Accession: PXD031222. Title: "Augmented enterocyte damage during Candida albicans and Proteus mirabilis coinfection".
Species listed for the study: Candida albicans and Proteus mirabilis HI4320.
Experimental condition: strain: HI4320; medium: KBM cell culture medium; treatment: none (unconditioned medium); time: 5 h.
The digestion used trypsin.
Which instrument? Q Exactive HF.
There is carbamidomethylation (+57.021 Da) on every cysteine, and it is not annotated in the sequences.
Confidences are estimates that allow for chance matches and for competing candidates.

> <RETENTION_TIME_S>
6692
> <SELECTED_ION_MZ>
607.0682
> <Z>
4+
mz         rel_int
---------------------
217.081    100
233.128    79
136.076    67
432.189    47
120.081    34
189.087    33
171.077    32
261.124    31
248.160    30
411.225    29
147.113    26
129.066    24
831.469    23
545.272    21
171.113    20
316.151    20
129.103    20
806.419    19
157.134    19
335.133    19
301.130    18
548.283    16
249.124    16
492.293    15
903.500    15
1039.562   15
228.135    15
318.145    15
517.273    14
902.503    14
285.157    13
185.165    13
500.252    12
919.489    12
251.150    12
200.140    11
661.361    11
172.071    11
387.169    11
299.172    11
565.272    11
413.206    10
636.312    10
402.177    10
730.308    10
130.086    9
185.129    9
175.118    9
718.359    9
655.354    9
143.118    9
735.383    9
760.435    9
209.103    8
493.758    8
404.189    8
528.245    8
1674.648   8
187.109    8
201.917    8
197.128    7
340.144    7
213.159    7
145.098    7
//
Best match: TDVPYGNIVALNEHAAVLHYTK [99%]
Mods: none; Theoretical neutral mass: 2424.2438 Da; From protein: Xaa-Pro dipeptidase (pepQ, B4EWE3); Observed mass: 2424.244 Da; Peptide ends: one end was not made by the enzyme; Order taken from the database: T1-D2, Y5-E13
Identified fragments:
y1-H2O	129.103
y1-NH3	130.086
imm(Y)	136.076
y1	147.113
a2	189.087
b2	217.081
y2	248.160
internal GNI	285.157
internal ALN	299.172
b3	316.151
internal PYG	318.145
internal YGN	335.133
internal HYT	402.177
y3	411.225
b4	413.206
internal PYGN	432.189
internal PYGNI	545.272
y4	548.283
y5	661.361
b7-NH3	730.308
y6	760.435
y7	831.469
y8	902.503
y8 iso1	903.500
y9	1039.562